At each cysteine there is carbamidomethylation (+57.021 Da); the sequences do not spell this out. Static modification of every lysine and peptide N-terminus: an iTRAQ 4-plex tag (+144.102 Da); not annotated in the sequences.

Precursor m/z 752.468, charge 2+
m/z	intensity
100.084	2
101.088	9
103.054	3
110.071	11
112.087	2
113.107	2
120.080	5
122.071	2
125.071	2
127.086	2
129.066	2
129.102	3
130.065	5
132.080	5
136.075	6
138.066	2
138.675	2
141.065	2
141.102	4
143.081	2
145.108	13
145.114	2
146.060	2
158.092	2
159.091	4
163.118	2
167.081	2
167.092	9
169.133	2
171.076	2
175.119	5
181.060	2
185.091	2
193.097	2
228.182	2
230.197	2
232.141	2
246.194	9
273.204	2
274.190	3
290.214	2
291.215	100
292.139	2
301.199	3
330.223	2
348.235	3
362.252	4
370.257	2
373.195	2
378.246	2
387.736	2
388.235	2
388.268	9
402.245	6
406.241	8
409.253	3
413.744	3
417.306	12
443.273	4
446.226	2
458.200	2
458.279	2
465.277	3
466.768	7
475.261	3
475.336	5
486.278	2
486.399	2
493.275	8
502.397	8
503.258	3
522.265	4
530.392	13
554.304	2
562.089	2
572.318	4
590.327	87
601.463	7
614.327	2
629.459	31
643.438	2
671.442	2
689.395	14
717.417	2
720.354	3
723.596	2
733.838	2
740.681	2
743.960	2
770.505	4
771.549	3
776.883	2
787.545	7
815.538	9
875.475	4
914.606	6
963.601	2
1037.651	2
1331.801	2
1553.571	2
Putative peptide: KLVWVPSDK
Confidence: 0.99
Modified residues: only the fixed ones | Theoretical neutral mass: 1502.9186 Da | Intensity explained: 61% | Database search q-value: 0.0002 | Protein: Myosin-9 (MYH9, P35579) | Location: 30-38 | Order not shown by the fragments: none
Fragment assignments:
145.11	whole tag
159.09	Imm-W
167.08	int PS-H2O
185.09	int PS
273.20	y1-H2O
274.19	y1-NH3
291.22	y1
388.24	y2-H2O
406.24	y2
417.31	b1
475.26	y3-H2O
493.28	y3
502.40	a2
530.39	b2
572.32	y4-H2O
590.33	y4
601.46	a3
629.46	b3
689.40	y5
743.96	prec-NH3++
787.55	a4
815.54	b4
875.48	y6
914.61	b5

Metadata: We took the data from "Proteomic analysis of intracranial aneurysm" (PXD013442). Species of origin: Homo sapiens. Recorded for this sample: material: brain vessel tissue; groups in itraq mix: control and three intracranial aneurysm subgroups (pooled). Digest: trypsin. Data were collected with HCD fragmentation on LTQ Orbitrap.